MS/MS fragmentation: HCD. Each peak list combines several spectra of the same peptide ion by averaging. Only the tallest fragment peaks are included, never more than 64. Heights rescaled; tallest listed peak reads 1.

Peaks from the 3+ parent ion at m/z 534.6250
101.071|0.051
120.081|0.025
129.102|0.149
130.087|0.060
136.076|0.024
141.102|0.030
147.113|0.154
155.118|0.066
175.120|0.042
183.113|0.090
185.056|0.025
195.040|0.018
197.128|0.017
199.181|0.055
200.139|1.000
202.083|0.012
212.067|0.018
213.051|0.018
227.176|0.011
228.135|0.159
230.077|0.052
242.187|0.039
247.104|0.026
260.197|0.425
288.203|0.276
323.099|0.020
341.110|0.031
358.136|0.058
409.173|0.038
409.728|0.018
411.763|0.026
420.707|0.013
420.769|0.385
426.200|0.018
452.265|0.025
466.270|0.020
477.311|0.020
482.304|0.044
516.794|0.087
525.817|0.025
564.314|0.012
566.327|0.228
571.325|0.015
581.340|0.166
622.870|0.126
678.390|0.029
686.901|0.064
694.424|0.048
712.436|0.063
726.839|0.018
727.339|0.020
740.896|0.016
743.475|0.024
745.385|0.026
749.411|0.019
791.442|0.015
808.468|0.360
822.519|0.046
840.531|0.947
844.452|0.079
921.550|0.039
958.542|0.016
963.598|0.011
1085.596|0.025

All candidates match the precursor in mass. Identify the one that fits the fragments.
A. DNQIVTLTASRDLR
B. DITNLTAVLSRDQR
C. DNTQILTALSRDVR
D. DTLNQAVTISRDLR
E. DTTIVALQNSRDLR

Choice A, DNQIVTLTASRDLR. How many b and y ions match? 10 for A, 1 for B, 3 for C, 2 for D and 2 for E.

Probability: 99%
Assigned peaks: 288.203 = y2 | 566.327 = y10++ | 622.870 = y11++ | 516.794 = y9++ | 686.901 = y12++ | 358.136 = b3 | 230.077 = b2 | 101.071 = Q immonium | 175.120 = y1 | 341.110 = b3-NH3 | 678.390 = y12-NH3++ | 466.270 = y8++ | 213.051 = b2-NH3 | 409.728 = y7++ | 212.067 = b2-H2O | 202.083 = a2